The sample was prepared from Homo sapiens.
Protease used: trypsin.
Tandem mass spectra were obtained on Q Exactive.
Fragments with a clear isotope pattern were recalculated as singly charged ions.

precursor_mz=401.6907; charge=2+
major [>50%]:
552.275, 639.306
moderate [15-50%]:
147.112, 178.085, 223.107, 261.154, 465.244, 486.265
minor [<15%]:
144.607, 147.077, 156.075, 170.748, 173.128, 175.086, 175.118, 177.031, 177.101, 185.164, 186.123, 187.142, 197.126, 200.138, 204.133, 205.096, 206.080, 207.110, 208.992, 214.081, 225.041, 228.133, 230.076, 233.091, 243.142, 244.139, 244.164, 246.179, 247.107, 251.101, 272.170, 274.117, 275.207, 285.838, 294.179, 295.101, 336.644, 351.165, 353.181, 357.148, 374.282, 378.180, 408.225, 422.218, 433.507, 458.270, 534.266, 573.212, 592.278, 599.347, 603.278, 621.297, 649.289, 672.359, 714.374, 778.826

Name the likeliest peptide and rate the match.
1. YSSGFGGK (0.99)

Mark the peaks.
147.112 y1; 177.101 int(GF-CO); 186.123 y2-H2O; 204.133 y2; 205.096 int(GF); 223.107 a2; 233.091 b2-H2O; 243.142 y3-H2O; 251.101 b2; 261.154 y3; 408.225 y4; 465.244 y5; 534.266 y6-H2O; 552.275 y6; 621.297 y7-H2O; 639.306 y7

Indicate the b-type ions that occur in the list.
b2.